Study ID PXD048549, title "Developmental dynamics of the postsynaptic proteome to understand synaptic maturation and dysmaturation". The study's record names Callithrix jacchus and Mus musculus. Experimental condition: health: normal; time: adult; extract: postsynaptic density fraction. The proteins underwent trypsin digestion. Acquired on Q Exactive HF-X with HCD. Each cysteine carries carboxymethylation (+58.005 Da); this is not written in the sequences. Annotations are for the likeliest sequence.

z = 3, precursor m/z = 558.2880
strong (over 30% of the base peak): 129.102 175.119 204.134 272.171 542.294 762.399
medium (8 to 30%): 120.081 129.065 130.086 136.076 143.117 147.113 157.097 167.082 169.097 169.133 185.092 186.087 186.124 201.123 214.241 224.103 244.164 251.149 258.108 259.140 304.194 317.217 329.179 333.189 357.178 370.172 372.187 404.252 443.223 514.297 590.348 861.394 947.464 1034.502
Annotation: 147.113: y1; 204.134: y2; 317.217: y3; 404.252: y4; 590.348: y6; 762.399: y8; 1034.502: y11; 186.124: b2; 372.187: b4; 443.223: b5; 542.294: b6; 129.102: y1-18; 130.086: y1-17; 169.097: b2-17; 120.081: b3-18^2+; 514.297: a6; 258.108: int(ADA); 357.178: int(ADAV); 370.172: int(PSGQ)
Rank 1: GKADAVPSGQGDSVSIGK (almost certain)
Formula: C69H117N21O27 | Calculated monoisotopic mass: 1671.8428 Da | Share of listed intensity explained: 53% | Bonds covered: 11 of 17 | Protein match: G protein-regulated inducer of neurite outgrowth 1 (GPRIN1, F7CTE5) | Species: Callithrix jacchus | Observed mass: 1671.842 Da